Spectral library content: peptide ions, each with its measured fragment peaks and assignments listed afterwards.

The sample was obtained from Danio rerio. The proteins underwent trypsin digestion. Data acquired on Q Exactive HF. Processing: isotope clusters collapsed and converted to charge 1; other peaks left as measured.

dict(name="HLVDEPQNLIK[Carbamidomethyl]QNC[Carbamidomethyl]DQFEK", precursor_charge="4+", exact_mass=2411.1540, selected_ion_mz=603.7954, peaks=[(169.098, 67), (186.124, 105), (199.181, 76), (200.140, 102, "internal NL-28"), (223.156, 123, "a2"), (226.119, 173, "internal PQ"), (228.135, 74, "internal NL"), (251.151, 265, "b2"), (260.197, 58), (282.183, 64), (297.121, 72), (332.207, 81, "b3-18"), (340.164, 57, "internal PQN"), (350.219, 100, "b3"), (412.269, 57), (423.225, 66, "y3"), (465.246, 316, "b4"), (540.363, 211), (551.286, 96, "y4"), (566.292, 108, "a5"), (576.280, 183, "b5-18"), (594.288, 999, "b5"), (596.305, 66), (637.418, 58), (666.310, 87, "y5"), (683.826, 135, "y10^2+"), (691.348, 64, "b6"), (718.385, 169), (739.415, 61), (740.386, 58), (765.475, 62), (819.405, 83, "b7"), (820.405, 173), (826.344, 140, "y6"), (836.474, 207), (859.454, 66), (892.434, 71), (923.507, 131), (933.446, 121, "b8"), (940.365, 58), (941.372, 143), (980.517, 153), (994.544, 214), (1051.426, 57, "y8-17"), (1052.409, 106), (1068.447, 113, "y8"), (1069.433, 102), (1122.645, 165), (1192.608, 112), (1219.690, 84), (1253.553, 347, "y9"), (1253.569, 62), (1289.661, 340), (1367.635, 235), (1373.772, 59), (1480.738, 106), (1488.797, 176), (1593.765, 379, "y12"), (1687.797, 71), (1705.808, 129), (1818.909, 88, "y14"), (2394.277, 82), (2411.298, 585), (2413.279, 322)])
Probability: 90%